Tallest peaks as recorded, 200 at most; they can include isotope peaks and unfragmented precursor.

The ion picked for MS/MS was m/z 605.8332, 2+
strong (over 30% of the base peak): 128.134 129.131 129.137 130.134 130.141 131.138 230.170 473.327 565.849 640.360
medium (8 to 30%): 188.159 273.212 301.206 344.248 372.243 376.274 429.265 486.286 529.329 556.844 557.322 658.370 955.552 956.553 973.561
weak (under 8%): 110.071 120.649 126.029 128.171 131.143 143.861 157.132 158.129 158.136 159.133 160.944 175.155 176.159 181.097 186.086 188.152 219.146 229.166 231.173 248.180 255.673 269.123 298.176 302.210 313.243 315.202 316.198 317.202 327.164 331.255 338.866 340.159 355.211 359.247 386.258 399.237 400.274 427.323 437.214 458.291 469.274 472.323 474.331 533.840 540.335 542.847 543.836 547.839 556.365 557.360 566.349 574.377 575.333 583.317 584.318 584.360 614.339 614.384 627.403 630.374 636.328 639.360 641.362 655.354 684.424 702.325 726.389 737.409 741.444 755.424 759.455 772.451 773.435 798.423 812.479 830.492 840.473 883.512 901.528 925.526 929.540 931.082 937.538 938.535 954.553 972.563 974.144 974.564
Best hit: [TMT6plex]-AAGGAT[Phospho]PK[TMT6plex]
Confidence: 99%
Mods: a TMT 6/10/11-plex tag on the N-terminus, phosphorylation on T6 and a TMT 6/10/11-plex tag on K8
Formula: C44[13C]8H90N11[15N]2O17P
Precursor mass error: -0.5 ppm
Intensity explained: 76%
Bond coverage: 7 of 7
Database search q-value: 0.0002
Source protein: Histone H1.2 (H1-2, P16403)
Protein's organism: Homo sapiens
Annotated peaks: 376.274 y1; 473.327 y2; 301.206 b1; 372.243 b2; 429.265 b3; 486.286 b4; 557.322 b5; 359.247 y1-17; 556.365 y3-98; 636.328 y3-18; 627.403 y4-98; 684.424 y5-98; 741.444 y6-98; 812.479 y7-98; 640.360 b6-98; 737.409 b7-98; 273.212 a1; 344.248 a2; 458.291 a4; 529.329 a5; 556.844 precursor-98^2; 186.086 int AGG; 230.170 tag ion; 128.134 reporter ion; 129.131 reporter ion; 129.137 reporter ion; 130.134 reporter ion; 130.141 reporter ion; 131.138 reporter ion; 131.143 reporter ion; 231.173 tag ion isotope; 302.210 b1 isotope; 474.331 y2 isotope; 641.362 b6-98 isotope

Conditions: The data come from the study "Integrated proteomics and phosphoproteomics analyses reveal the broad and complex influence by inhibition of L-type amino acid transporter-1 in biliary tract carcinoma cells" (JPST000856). Sample organism: Homo sapiens. Experimental condition: strain: KKU-100; material: biliary tract cancer cells; extract: IMAC phosphopeptide enrichment. For digestion, trypsin was used. The data come from Q Exactive.